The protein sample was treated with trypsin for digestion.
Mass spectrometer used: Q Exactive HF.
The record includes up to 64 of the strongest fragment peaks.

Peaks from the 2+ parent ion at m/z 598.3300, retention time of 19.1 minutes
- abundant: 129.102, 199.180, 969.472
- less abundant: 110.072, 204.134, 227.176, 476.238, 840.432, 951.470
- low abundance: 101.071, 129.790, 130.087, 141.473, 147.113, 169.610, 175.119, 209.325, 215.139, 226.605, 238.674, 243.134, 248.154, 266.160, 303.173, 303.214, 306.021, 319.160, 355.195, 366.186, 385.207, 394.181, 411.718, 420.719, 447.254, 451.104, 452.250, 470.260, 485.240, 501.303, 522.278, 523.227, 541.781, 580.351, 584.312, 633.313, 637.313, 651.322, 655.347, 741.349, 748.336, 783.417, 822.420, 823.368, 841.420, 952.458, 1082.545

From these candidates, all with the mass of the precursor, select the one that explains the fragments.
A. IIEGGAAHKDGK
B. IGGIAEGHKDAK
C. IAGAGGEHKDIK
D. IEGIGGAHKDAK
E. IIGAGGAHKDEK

Which one? A, IIEGGAAHKDGK.

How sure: 0.90
Labelled peaks: a2 at 199.180, y1-H2O at 129.102, y10 at 969.472, y10-H2O at 951.470, y9 at 840.432, b2 at 227.176, imm H at 110.072, y2 at 204.134, y10-H2O^2 at 476.238, y11^2 at 541.781, y5 at 584.312, y1 at 147.113, y10^2 at 485.240, b5 at 470.260, y4 at 447.254, b5-H2O at 452.250, y3 at 319.160, y10-NH3 at 952.458, int(IE) at 243.134, y9^2 at 420.719, y8 at 783.417, int(HK) at 266.160, y6 at 655.347, y9-H2O at 822.420, int(IE-CO) at 215.139, y11 at 1082.545, y1-NH3 at 130.087, y9-H2O^2 at 411.718